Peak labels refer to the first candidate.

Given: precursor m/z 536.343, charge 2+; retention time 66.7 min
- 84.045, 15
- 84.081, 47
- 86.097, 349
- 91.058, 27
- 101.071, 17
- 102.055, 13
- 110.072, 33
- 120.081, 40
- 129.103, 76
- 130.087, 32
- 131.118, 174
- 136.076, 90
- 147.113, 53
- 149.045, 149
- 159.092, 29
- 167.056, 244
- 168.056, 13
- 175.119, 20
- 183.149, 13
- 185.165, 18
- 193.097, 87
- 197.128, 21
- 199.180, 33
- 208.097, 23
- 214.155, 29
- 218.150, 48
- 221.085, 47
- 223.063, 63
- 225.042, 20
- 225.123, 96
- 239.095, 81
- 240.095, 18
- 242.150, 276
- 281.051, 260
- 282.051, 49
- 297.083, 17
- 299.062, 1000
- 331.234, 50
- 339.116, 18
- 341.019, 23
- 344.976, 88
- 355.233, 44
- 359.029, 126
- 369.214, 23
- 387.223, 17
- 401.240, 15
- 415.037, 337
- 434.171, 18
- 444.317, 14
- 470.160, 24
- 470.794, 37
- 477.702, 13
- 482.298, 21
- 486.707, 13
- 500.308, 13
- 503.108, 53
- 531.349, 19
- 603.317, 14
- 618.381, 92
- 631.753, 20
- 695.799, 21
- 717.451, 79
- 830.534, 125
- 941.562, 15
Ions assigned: 86.097 (imm L/I), 242.150 (b2+), 830.534 (y8+), 225.123 (b2-NH3+), 618.381 (y6+), 717.451 (y7+), 129.103 (y1-H2O+), 147.113 (y1+), 331.234 (y3+), 218.150 (y2+), 84.081 (imm K-NH3), 355.233 (b3+), 470.794 (y9-H2O++), 130.087 (y1-NH3+), 214.155 (a2+), 531.349 (y5+), 101.071 (imm Q), 387.223 (internal LVSS), 84.045 (imm Q-NH3), 941.562 (y9-NH3+), 401.240 (internal SSIL), 444.317 (y4+)
Ranking:
1. LQLVSSILAK (prob. 0.99)
PTMs: none
Molecular formula: C49H90N12O14
Theoretical neutral mass: 1070.6699 Da
Source protein: Probable helicase with zinc finger domain (Helz, Q6DFV5)
Residues: 108-117
Species: Mus musculus
Order not fixed by the main ion series: L1-Q2

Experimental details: Origin (species): Mus musculus. Experimental condition: strain: NRAS-mutated mouse melanoma cells; material: cultured melanoma cells; medium: HAM F-12 with 10% fetal bovine serum; extract: anti-ARAF immunoprecipitation, on-bead tryptic digest. Enzymatic digestion was performed using trypsin. Run on Q Exactive HF-X, fragmented with HCD.